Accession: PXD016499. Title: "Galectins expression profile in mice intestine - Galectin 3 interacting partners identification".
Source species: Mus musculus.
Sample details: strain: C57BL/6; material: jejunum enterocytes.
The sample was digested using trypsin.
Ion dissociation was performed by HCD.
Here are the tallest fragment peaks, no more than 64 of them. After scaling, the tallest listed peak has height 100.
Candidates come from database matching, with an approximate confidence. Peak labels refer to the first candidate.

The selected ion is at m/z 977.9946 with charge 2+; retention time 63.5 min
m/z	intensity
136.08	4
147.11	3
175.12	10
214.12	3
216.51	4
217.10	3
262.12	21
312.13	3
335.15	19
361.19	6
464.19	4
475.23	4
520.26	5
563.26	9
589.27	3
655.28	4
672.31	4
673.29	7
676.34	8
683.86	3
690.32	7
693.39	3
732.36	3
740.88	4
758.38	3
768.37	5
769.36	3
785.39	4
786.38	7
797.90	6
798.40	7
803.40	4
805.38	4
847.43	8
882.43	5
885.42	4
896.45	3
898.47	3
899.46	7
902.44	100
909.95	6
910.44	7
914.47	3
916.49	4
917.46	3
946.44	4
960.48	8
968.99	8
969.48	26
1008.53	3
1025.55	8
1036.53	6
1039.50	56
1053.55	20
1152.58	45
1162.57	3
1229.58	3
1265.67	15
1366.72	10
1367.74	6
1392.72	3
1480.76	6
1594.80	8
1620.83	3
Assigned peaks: 175.12: y1, 214.12: int NV, 262.12: b2, 335.15: y2, 361.19: b3, 464.19: y3, 475.23: b4, 520.26: y8²⁺, 563.26: y4, 589.27: b5, 672.31: b6-H2O, 673.29: b6-NH3, 676.34: y5, 683.86: y11²⁺, 690.32: b6, 732.36: y12-NH3²⁺, 740.88: y12²⁺, 785.39: b7-H2O, 786.38: b7-NH3, 797.90: y13²⁺, 798.40: y13²⁺ isotope, 803.40: b7, 805.38: y6, 847.43: y14²⁺, 882.43: b15-NH3²⁺, 885.42: y7-NH3, 898.47: b8-H2O, 899.46: b8-NH3, 902.44: y7, 916.49: b8, 968.99: precursor-H2O²⁺, 969.48: precursor-NH3²⁺, 1025.55: a9, 1036.53: b9-NH3, 1039.50: y8, 1053.55: b9, 1152.58: y9, 1265.67: y10, 1366.72: y11, 1392.72: b12, 1480.76: y12, 1594.80: y13, 1620.83: b14
ID: FNVNNTILHPEIVEC(+57.02)R (confidence 0.99)
Calculated mass: 1953.9731 Da | Precursor error: +0.8 ppm | Matched intensity: 86% | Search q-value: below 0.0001 | Neutral mass: 1953.975 Da